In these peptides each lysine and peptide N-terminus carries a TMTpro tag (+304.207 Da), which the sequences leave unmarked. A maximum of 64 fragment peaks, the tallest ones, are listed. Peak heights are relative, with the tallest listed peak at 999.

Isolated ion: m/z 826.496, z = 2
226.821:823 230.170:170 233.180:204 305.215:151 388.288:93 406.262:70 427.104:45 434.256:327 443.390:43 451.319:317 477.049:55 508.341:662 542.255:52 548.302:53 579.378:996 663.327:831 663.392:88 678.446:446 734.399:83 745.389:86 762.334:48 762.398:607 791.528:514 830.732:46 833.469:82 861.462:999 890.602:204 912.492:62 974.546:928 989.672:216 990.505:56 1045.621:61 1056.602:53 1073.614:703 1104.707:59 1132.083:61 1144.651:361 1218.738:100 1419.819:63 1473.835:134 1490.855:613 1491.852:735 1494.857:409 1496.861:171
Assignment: ENDVVLVAGK
How sure: high
Close rivals: nothing close
Calculated monoisotopic mass: 1650.9802 Da | Matched intensity: 68% | Cleavages seen: 9 of 9 | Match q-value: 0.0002 | Precursor neutral mass: 1650.977 Da | Order taken from the database: none
Matched peaks:
861.462 b5
579.378 y3
974.546 b6
663.327 b3
1073.614 b7
508.341 y2
762.398 b4
791.528 y5
678.446 y4
1144.651 b8
434.256 b1
451.319 y1
989.672 y7
890.602 y6
305.215 whole tag
1218.738 y9
734.399 a4
833.469 a5
406.262 a1
1045.621 a7
548.302 b2

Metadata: The proteins were cleaved with trypsin. For these measurements the instrument was Orbitrap Fusion Lumos.